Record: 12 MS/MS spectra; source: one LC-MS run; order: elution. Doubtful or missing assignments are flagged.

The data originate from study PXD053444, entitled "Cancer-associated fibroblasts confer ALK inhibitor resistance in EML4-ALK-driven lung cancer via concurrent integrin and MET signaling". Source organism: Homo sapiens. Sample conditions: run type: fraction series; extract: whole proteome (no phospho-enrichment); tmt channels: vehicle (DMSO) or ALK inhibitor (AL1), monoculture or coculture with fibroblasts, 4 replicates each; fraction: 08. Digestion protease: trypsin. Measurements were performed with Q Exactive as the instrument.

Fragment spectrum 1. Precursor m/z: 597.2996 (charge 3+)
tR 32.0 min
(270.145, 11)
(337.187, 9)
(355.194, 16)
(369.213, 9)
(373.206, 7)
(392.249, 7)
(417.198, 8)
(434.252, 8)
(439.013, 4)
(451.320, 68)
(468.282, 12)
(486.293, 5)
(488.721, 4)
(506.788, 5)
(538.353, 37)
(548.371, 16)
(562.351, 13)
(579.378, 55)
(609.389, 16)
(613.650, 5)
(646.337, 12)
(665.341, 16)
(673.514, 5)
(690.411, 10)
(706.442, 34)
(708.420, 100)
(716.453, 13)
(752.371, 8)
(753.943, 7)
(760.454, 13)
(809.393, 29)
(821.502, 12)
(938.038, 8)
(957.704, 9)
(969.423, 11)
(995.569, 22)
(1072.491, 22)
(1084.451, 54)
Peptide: [TMTpro]-SASDSGC[Carbamidomethyl]DPASK[TMTpro], 99%
Identified fragments:
(270.145, 11) <?>
(337.187, 9) <?>
(355.194, 16) <?>
(369.213, 9) <?>
(373.206, 7) <?>
(392.249, 7) <b1+>
(417.198, 8) <?>
(434.252, 8) <?>
(439.013, 4) <?>
(451.320, 68) <y1+>
(468.282, 12) <?>
(486.293, 5) <?>
(488.721, 4) <?>
(506.788, 5) <?>
(538.353, 37) <y2+>
(548.371, 16) <?>
(562.351, 13) <?>
(579.378, 55) <?>
(609.389, 16) <y3+>
(613.650, 5) <?>
(646.337, 12) <?>
(665.341, 16) <b4+>
(673.514, 5) <?>
(690.411, 10) <?>
(706.442, 34) <y4+>
(708.420, 100) <?>
(716.453, 13) <?>
(752.371, 8) <b5+>
(753.943, 7) <?>
(760.454, 13) <?>
(809.393, 29) <b6+>
(821.502, 12) <?>
(938.038, 8) <?>
(957.704, 9) <?>
(969.423, 11) <b7+>
(995.569, 22) <?>
(1072.491, 22) <?>
(1084.451, 54) <b8+>

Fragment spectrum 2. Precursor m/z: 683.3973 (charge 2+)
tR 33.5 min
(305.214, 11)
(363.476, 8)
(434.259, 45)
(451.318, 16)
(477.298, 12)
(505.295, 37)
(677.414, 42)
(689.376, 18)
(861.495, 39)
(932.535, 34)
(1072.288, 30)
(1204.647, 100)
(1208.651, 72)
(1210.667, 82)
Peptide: [TMTpro]-EAPSPEK[TMTpro], 98%
Identified fragments:
(305.214, 11) <tag ion>
(363.476, 8) <?>
(434.259, 45) <b1+>
(451.318, 16) <y1+>
(477.298, 12) <a2+>
(505.295, 37) <b2+>
(677.414, 42) <y3+>
(689.376, 18) <b4+>
(861.495, 39) <y5+>
(932.535, 34) <y6+>
(1072.288, 30) <?>
(1204.647, 100) <?>
(1208.651, 72) <?>
(1210.667, 82) <?>

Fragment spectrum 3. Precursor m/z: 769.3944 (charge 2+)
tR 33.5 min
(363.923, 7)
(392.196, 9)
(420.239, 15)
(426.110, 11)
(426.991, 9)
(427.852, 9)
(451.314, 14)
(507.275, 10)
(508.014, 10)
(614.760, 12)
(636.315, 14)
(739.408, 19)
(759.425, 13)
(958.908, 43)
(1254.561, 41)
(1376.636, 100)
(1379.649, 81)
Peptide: [TMTpro]-DSEYC[Carbamidomethyl]QK[TMTpro], 98%
Identified fragments:
(363.923, 7) <?>
(392.196, 9) <?>
(420.239, 15) <b1+>
(426.110, 11) <?>
(426.991, 9) <?>
(427.852, 9) <?>
(451.314, 14) <y1+>
(507.275, 10) <b2+>
(508.014, 10) <?>
(614.760, 12) <?>
(636.315, 14) <b3+>
(739.408, 19) <y3+>
(759.425, 13) <?>
(958.908, 43) <?>
(1254.561, 41) <?>
(1376.636, 100) <?>
(1379.649, 81) <?>

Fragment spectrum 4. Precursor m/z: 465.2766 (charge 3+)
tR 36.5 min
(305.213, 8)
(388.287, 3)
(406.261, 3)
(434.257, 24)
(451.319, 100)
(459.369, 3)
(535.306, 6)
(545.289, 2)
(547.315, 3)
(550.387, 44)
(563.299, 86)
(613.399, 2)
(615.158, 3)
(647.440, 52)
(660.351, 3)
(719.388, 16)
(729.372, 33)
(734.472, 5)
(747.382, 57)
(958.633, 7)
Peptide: [TMTpro]-EEPSPVK[TMTpro], 99%
Identified fragments:
(305.213, 8) <tag ion>
(388.287, 3) <?>
(406.261, 3) <a1+>
(434.257, 24) <b1+>
(451.319, 100) <y1+>
(459.369, 3) <?>
(535.306, 6) <a2+>
(545.289, 2) <b2-H2O+>
(547.315, 3) <?>
(550.387, 44) <y2+>
(563.299, 86) <b2+>
(613.399, 2) <?>
(615.158, 3) <?>
(647.440, 52) <y3+>
(660.351, 3) <b3+>
(719.388, 16) <a4+>
(729.372, 33) <b4-H2O+>
(734.472, 5) <y4+>
(747.382, 57) <b4+>
(958.633, 7) <?>

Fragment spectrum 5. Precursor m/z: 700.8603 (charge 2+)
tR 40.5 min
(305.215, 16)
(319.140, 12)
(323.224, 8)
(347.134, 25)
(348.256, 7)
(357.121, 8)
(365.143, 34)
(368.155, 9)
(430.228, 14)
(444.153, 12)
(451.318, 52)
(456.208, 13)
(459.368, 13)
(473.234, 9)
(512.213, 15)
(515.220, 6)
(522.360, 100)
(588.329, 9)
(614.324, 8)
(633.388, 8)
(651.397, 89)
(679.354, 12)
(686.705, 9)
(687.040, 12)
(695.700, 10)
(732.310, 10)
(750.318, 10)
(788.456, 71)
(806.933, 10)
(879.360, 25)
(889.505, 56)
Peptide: [Acetyl]-MDGPVAHEAK[TMTpro], 55%; or [Acetyl]-MDGPVAEHAK[TMTpro], 20%
The peaks leave doubt about the order of one residue pair.
Identified fragments under the best match:
(305.215, 16) <tag ion>
(319.140, 12) <?>
(323.224, 8) <?>
(347.134, 25) <?>
(348.256, 7) <?>
(357.121, 8) <?>
(365.143, 34) <?>
(368.155, 9) <?>
(430.228, 14) <?>
(444.153, 12) <?>
(451.318, 52) <y1+>
(456.208, 13) <?>
(459.368, 13) <?>
(473.234, 9) <?>
(512.213, 15) <?>
(515.220, 6) <?>
(522.360, 100) <y2+>
(588.329, 9) <?>
(614.324, 8) <y9++>
(633.388, 8) <y3-H2O+>
(651.397, 89) <y3+>
(679.354, 12) <?>
(686.705, 9) <?>
(687.040, 12) <?>
(695.700, 10) <?>
(732.310, 10) <b7-H2O+>
(750.318, 10) <b7+>
(788.456, 71) <y4+>
(806.933, 10) <?>
(879.360, 25) <b8+>
(889.505, 56) <?>

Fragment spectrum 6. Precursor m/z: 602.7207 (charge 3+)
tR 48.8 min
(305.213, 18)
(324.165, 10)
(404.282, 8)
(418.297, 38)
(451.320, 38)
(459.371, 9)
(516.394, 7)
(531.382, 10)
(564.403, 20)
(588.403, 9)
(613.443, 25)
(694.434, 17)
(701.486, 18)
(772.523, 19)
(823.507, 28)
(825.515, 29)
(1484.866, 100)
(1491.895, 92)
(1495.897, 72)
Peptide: [TMTpro]-ILGLAPSRAATK[TMTpro], 99%
Identified fragments:
(305.213, 18) <tag ion>
(324.165, 10) <?>
(404.282, 8) <?>
(418.297, 38) <b1+>
(451.320, 38) <y1+>
(459.371, 9) <?>
(516.394, 7) <?>
(531.382, 10) <b2+>
(564.403, 20) <?>
(588.403, 9) <b3+>
(613.443, 25) <?>
(694.434, 17) <y4+>
(701.486, 18) <b4+>
(772.523, 19) <b5+>
(823.507, 28) <?>
(825.515, 29) <?>
(1484.866, 100) <?>
(1491.895, 92) <?>
(1495.897, 72) <?>

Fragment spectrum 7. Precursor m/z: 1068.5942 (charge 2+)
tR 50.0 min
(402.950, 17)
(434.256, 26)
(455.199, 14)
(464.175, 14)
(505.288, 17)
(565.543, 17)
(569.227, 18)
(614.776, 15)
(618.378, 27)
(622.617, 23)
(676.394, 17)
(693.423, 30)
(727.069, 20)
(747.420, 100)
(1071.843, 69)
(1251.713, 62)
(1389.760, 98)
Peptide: [TMTpro]-EALEPSGENVIQNK[TMTpro], 90%
Identified fragments:
(402.950, 17) <?>
(434.256, 26) <b1+>
(455.199, 14) <?>
(464.175, 14) <?>
(505.288, 17) <b2+>
(565.543, 17) <?>
(569.227, 18) <?>
(614.776, 15) <?>
(618.378, 27) <b3+>
(622.617, 23) <?>
(676.394, 17) <y3-NH3+>
(693.423, 30) <y3+>
(727.069, 20) <?>
(747.420, 100) <b4+>
(1071.843, 69) <?>
(1251.713, 62) <?>
(1389.760, 98) <y10+>

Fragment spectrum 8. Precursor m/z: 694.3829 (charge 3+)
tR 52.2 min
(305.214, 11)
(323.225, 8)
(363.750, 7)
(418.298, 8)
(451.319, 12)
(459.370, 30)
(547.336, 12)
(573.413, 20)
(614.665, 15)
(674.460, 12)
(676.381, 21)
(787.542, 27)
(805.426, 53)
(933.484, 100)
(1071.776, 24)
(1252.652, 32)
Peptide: [TMTpro]-ELEEQPTREDVK[TMTpro], 90%
Identified fragments:
(305.214, 11) <tag ion>
(323.225, 8) <?>
(363.750, 7) <?>
(418.298, 8) <?>
(451.319, 12) <y1+>
(459.370, 30) <?>
(547.336, 12) <b2+>
(573.413, 20) <?>
(614.665, 15) <?>
(674.460, 12) <?>
(676.381, 21) <b3+>
(787.542, 27) <?>
(805.426, 53) <b4+>
(933.484, 100) <b5+>
(1071.776, 24) <?>
(1252.652, 32) <?>

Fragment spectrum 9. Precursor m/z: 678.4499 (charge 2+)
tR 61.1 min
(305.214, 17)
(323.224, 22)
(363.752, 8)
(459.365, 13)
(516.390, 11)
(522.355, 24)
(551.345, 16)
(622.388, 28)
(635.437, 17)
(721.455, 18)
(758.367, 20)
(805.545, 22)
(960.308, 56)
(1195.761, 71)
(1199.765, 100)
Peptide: [TMTpro]-FVAVLAK[TMTpro], 98%
Identified fragments:
(305.214, 17) <tag ion>
(323.224, 22) <?>
(363.752, 8) <?>
(459.365, 13) <?>
(516.390, 11) <?>
(522.355, 24) <y2+>
(551.345, 16) <b2+>
(622.388, 28) <b3+>
(635.437, 17) <y3+>
(721.455, 18) <b4+>
(758.367, 20) <?>
(805.545, 22) <y5+>
(960.308, 56) <?>
(1195.761, 71) <?>
(1199.765, 100) <?>

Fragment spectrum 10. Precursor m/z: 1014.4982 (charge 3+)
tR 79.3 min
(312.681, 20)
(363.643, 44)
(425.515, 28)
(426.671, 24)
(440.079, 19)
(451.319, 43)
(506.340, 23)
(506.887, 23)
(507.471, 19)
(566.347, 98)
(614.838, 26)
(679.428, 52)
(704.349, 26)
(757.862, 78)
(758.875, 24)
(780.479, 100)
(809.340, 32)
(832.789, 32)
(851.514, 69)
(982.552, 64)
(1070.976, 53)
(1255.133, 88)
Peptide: [TMTpro]-ERYMEEMADTADAIEMATLDK[TMTpro], 90%
Identified fragments:
(312.681, 20) <?>
(363.643, 44) <?>
(425.515, 28) <?>
(426.671, 24) <?>
(440.079, 19) <?>
(451.319, 43) <y1+>
(506.340, 23) <?>
(506.887, 23) <?>
(507.471, 19) <?>
(566.347, 98) <y2+>
(614.838, 26) <?>
(679.428, 52) <y3+>
(704.349, 26) <?>
(757.862, 78) <?>
(758.875, 24) <?>
(780.479, 100) <y4+>
(809.340, 32) <?>
(832.789, 32) <?>
(851.514, 69) <y5+>
(982.552, 64) <y6+>
(1070.976, 53) <?>
(1255.133, 88) <?>

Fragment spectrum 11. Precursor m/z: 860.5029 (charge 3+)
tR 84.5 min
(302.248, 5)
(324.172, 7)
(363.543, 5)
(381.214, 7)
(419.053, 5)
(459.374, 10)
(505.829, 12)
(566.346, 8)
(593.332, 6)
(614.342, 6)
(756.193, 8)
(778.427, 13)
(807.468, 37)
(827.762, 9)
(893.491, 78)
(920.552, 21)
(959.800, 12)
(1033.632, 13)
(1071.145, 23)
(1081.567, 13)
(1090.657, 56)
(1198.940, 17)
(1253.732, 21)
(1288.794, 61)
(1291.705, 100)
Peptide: [TMTpro]-FINQLLGVVPLSTPTEDK[TMTpro], 90%
Identified fragments:
(302.248, 5) <?>
(324.172, 7) <?>
(363.543, 5) <?>
(381.214, 7) <?>
(419.053, 5) <?>
(459.374, 10) <?>
(505.829, 12) <?>
(566.346, 8) <y2+>
(593.332, 6) <?>
(614.342, 6) <?>
(756.193, 8) <?>
(778.427, 13) <y4-H2O+>
(807.468, 37) <b4+>
(827.762, 9) <?>
(893.491, 78) <y5+>
(920.552, 21) <b5+>
(959.800, 12) <?>
(1033.632, 13) <b6+>
(1071.145, 23) <?>
(1081.567, 13) <y7+>
(1090.657, 56) <b7+>
(1198.940, 17) <?>
(1253.732, 21) <?>
(1288.794, 61) <b9+>
(1291.705, 100) <y9+>

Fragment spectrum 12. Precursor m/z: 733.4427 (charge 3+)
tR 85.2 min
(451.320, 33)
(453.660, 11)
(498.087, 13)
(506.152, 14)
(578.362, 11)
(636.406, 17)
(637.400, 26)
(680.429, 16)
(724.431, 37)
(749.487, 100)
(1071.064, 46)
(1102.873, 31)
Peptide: [TMTpro]-ALFLPATTEILSWK[TMTpro], 90%
Identified fragments:
(451.320, 33) <y1+>
(453.660, 11) <?>
(498.087, 13) <?>
(506.152, 14) <?>
(578.362, 11) <?>
(636.406, 17) <b3+>
(637.400, 26) <y2+>
(680.429, 16) <?>
(724.431, 37) <y3+>
(749.487, 100) <b4+>
(1071.064, 46) <?>
(1102.873, 31) <?>